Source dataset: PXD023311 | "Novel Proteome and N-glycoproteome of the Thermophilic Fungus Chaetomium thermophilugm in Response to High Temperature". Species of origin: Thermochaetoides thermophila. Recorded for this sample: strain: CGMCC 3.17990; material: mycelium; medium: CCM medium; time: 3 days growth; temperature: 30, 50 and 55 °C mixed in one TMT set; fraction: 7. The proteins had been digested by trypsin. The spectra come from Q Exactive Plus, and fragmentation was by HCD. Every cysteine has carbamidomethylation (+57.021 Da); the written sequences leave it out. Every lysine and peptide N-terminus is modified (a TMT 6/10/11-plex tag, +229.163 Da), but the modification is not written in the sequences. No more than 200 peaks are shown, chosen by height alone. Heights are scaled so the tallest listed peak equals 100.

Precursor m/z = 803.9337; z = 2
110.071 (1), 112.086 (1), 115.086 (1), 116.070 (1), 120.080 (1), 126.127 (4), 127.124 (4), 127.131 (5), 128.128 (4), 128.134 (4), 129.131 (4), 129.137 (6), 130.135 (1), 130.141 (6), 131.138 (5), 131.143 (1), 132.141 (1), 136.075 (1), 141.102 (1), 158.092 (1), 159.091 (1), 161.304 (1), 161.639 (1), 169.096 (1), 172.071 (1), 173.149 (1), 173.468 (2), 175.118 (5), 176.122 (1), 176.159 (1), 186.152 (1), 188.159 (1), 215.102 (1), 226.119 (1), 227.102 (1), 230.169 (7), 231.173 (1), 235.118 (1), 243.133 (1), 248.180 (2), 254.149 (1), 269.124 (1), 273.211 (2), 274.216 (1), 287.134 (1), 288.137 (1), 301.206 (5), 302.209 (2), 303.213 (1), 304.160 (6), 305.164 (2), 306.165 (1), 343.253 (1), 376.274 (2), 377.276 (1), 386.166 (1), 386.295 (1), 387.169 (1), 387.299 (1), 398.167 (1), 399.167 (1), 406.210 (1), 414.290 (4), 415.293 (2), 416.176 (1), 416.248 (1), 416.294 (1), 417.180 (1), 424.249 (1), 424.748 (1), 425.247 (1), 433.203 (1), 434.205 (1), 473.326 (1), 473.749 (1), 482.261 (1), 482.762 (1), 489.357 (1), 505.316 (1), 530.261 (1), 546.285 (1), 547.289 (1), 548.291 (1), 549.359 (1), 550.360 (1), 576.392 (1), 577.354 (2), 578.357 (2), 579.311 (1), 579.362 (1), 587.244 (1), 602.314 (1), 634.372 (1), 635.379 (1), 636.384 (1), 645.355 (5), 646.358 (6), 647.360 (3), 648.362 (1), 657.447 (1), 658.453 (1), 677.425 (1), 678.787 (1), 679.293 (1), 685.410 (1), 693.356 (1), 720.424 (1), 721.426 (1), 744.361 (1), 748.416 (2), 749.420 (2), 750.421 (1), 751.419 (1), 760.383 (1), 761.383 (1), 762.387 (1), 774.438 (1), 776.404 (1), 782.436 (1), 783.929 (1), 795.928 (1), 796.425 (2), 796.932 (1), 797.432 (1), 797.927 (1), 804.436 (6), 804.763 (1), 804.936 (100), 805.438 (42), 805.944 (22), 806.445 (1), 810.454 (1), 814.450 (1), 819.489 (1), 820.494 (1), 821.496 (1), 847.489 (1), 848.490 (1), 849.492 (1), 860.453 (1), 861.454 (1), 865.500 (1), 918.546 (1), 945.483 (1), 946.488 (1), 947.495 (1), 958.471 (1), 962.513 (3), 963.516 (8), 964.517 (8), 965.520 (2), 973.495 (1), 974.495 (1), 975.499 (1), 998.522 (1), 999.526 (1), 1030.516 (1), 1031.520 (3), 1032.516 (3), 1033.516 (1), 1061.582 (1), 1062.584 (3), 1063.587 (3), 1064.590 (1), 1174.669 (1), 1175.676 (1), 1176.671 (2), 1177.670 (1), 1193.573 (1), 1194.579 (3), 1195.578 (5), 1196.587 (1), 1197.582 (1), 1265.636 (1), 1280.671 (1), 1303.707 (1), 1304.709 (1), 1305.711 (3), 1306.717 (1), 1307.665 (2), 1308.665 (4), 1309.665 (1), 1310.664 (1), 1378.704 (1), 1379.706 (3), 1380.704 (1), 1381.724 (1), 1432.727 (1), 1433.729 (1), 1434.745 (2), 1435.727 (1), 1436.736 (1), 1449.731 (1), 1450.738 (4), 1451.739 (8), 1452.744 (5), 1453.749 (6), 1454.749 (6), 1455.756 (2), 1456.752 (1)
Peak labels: immonium R-NH3 at 112.09; tag reporter at 126.13; tag reporter at 127.12; tag reporter at 127.13; tag reporter at 128.13; tag reporter at 128.13; tag reporter at 129.13; tag reporter at 129.14; tag reporter at 130.14; tag reporter at 130.14; tag reporter at 131.14; tag reporter at 131.14; tag reporter iso1 at 132.14; immonium Y at 136.08; y1-NH3+ at 158.09; y1+ at 175.12; y1+ iso1 at 176.12; cleaved tag at 230.17; cleaved tag iso1 at 231.17; a1+ at 273.21; a1+ iso1 at 274.22; y2-NH3+ at 287.13; b1+ at 301.21; b1+ iso1 at 302.21; b1+ iso2 at 303.21; y2+ at 304.16; y2+ iso1 at 305.16; y2+ iso2 at 306.17; internal GNVD at 386.17; a2+ at 386.30; a2+ iso1 at 387.30; b2+ at 414.29; b2+ iso1 at 415.29; y3-NH3+ at 416.18; b2+ iso2 at 416.29; y3+ at 433.20; internal YGNV at 434.21; y4+ at 546.29; a3+ at 549.36; a3+ iso1 at 550.36; b3+ at 577.35; b4+ at 634.37; y5+ at 645.36; a5+ at 720.42; b5+ at 748.42; y6+ at 760.38; a6+ at 819.49; b6+ at 847.49; b7-NH3+ at 945.48; b7+ at 962.51; y8+ at 973.50; y9+ at 1030.52; b8+ at 1061.58; b9+ at 1174.67; y10+ at 1193.57; b10+ at 1303.71
Interpretation: ALYGNVDVIEER (prob. 99%)
Molecular formula: C68[13C]4H116N17[15N]O23 | Intensity explained: 25% | Bond coverage: 11 of 11 | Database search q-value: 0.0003 | Taxon: Chaetomium thermophilum | Order taken from the database: none